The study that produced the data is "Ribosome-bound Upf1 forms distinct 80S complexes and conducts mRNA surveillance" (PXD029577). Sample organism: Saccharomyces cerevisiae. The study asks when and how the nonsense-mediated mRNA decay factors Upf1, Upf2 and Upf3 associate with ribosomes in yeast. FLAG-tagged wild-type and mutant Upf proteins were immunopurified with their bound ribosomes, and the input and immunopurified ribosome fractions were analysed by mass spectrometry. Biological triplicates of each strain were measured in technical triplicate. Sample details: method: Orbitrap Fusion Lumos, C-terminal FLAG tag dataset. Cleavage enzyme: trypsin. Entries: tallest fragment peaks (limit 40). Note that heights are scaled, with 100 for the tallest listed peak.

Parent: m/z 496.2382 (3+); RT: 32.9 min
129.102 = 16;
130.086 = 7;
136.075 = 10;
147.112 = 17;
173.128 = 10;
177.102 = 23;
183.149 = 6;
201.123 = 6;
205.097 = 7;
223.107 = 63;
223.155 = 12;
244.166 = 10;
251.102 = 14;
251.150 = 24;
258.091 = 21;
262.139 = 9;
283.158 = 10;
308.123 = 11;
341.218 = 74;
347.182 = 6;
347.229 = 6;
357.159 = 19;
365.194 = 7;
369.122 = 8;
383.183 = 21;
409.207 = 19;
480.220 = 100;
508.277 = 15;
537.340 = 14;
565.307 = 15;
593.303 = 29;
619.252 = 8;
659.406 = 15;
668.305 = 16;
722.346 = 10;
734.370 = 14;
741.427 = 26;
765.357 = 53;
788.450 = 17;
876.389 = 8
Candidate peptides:
#1 HLNDIEPC[Carbamidomethyl]VFDK | 99%
PTMs: carbamidomethylation on C8
Theoretical neutral mass: 1485.6922 Da
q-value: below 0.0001
Observed mass: 1485.693 Da
Stretches of unproven order: H1-L2
Peak assignments:
- y1-H2O, 129.102
- y1-NH3, 130.086
- y1, 147.112
- a2, 223.155
- b2, 251.150
- internal PC[Carbamidomethyl], 258.091
- y2, 262.139
- b3-H2O, 347.182
- internal PC[Carbamidomethyl]V, 357.159
- b3, 365.194
- y6 2+, 383.183
- y3, 409.207
- b4, 480.220
- y4, 508.277
- a5, 565.307
- b5, 593.303
- internal PC[Carbamidomethyl]VFD, 619.252
- y5, 668.305
- b6, 722.346
- y6, 765.357
- y7-H2O, 876.389
Probable co-eluting peptide: SYGFPVPPK (2+), giving y2 244.166, b2 251.102, b3 308.123, y3 341.218, y5 537.340, y7 741.427